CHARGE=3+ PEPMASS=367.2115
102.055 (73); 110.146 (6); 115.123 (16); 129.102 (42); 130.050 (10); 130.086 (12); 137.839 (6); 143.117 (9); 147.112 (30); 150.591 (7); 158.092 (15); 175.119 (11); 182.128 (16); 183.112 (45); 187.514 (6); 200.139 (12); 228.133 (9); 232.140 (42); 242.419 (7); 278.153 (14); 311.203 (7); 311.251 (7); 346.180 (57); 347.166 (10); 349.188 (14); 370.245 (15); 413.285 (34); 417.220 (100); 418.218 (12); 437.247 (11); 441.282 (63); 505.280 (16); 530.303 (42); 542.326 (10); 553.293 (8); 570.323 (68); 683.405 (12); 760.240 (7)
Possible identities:
#1 K(me)LNAEIANGR [outside chance, 30%]
#2 K(me)LNAELANGR [outside chance, 30%]
#3 KLNAE(me)IANGR [outside chance, 15%]
#4 other [outside chance, 25%]
Precursor neutral mass: 1098.613 Da
Peak labels under the best match: 102.055 imm E, 115.123 a1, 158.092 y1-17, 175.119 y1, 200.139 int. LN-28, 228.133 int. LN, 232.140 y2, 346.180 y3, 370.245 b3, 413.285 a4, 417.220 y4, 441.282 b4, 530.303 y5, 542.326 a5, 553.293 b5-17, 570.323 b5, 683.405 b6

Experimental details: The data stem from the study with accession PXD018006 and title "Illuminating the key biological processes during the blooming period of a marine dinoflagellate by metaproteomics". Sample from Prorocentrum donghaiense. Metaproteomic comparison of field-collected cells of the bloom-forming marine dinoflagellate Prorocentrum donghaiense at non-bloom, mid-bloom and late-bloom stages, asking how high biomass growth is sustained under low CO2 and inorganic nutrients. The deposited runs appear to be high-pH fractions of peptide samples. Recorded for this sample: material: cells (field phytoplankton); setting: coastal sea, dinoflagellate bloom area; extract: tryptic peptides, high-pH reversed-phase fraction. The peptides come from proteins digested with trypsin. Mass spectrometer: Q Exactive HF. Fragmentation method: HCD.